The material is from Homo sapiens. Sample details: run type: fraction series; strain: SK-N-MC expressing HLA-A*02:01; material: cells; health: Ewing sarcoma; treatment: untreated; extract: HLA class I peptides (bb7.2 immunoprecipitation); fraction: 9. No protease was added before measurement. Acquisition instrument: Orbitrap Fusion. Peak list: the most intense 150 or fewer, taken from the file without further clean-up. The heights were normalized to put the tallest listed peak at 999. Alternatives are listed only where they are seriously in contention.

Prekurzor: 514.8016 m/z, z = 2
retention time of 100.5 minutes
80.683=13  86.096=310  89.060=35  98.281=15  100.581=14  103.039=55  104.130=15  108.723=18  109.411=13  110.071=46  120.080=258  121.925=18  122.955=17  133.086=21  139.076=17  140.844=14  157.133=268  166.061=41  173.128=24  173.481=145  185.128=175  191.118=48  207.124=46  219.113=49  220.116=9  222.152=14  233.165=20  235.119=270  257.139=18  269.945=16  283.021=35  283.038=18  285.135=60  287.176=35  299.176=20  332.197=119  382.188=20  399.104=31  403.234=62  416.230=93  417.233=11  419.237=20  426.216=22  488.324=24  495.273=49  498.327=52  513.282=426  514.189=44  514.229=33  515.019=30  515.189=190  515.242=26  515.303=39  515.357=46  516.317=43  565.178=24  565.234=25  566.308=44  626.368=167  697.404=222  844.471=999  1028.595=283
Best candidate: ALFALPHFI
Estimated probability: 99%
Monoisotopic mass: 1027.5855 Da
Precursor mass error: +3.1 ppm
Explained intensity: 68%
Cleavages seen: 4 of 8
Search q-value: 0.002
Protein: Solute carrier organic anion transporter family member 5A1 (SLCO5A1, Q9H2Y9)
Species: Homo sapiens
Precursor neutral mass: 1027.589 Da
Order not fixed by the main ion series: A1-L2, L5-P6, H7-I9
Annotation: 844.471 [y7], 86.096 [imm. L/I], 1028.595 [precursor], 235.119 [int. PH], 157.133 [a2], 120.080 [imm. F], 697.404 [y6], 185.128 [b2], 626.368 [y5], 332.197 [b3], 416.230 [y3], 403.234 [b4], 285.135 [int. HF], 495.273 [y4-H2O], 219.113 [int. FA], 191.118 [int. FA-CO], 207.124 [int. PH-CO], 110.071 [imm. H], 382.188 [int. PHF], 419.237 [int. ALPH], 257.139 [int. HF-CO], 417.233 [y3 isotope], 220.116 [int. FA isotope]